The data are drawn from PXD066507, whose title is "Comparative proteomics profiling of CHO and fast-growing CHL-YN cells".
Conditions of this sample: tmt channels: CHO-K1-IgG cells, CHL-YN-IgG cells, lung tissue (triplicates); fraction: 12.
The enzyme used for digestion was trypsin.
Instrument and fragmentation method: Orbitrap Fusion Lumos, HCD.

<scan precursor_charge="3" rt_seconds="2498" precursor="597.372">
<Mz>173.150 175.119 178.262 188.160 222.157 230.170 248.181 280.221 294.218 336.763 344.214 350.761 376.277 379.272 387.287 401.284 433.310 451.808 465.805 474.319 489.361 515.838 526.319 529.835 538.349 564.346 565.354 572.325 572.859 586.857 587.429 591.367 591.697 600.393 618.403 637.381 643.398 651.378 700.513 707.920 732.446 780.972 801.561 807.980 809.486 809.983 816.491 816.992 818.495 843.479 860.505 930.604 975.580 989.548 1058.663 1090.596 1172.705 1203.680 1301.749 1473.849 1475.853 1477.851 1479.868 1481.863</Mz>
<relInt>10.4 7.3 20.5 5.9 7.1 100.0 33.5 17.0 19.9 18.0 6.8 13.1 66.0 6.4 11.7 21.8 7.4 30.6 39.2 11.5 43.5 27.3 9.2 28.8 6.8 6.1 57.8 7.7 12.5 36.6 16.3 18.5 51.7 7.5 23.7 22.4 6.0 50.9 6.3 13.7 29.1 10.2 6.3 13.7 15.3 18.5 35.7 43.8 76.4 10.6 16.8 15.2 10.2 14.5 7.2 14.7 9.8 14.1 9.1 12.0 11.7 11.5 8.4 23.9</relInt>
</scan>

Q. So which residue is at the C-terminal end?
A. Lysine, symbol K.

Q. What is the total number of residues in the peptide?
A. Its length is 9 residues.

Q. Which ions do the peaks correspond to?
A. y1 +K[TMT6plex] at 376.28, y2 +L at 489.36, y3 +E at 618.40, y4 +N at 732.45, y5 +Q at 860.51, y6 +E at 989.55, y7 +T at 1090.60, y8 +L at 1203.68, b1 +[TMT6plex]-K[TMT6plex] at 587.43, b1 2+ at 294.22, b2 +L at 700.51, b2 2+ at 350.76, b3 +T at 801.56, b3 2+ at 401.28, b4 +E at 930.60, b4 2+ at 465.81, b5 +Q at 1058.66, b5 2+ at 529.84, b6 +N at 1172.71, b6 2+ at 586.86, b7 +E at 1301.75, b7 2+ at 651.38, b8 2+ +L at 707.92, y3-H2O at 600.39, y5-NH3 at 843.48, precursor-H2O 3+ at 591.37, precursor-NH3 3+ at 591.70, cleaved tag at 230.17

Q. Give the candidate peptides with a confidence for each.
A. [TMT6plex]-K[TMT6plex]LTEQNELK[TMT6plex]
P(correct): 99%

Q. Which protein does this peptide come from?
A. EMILIN-2 (I79_019976, G3I8U4), residues 1143 to 1151 (other genes whose proteins hold it: 2).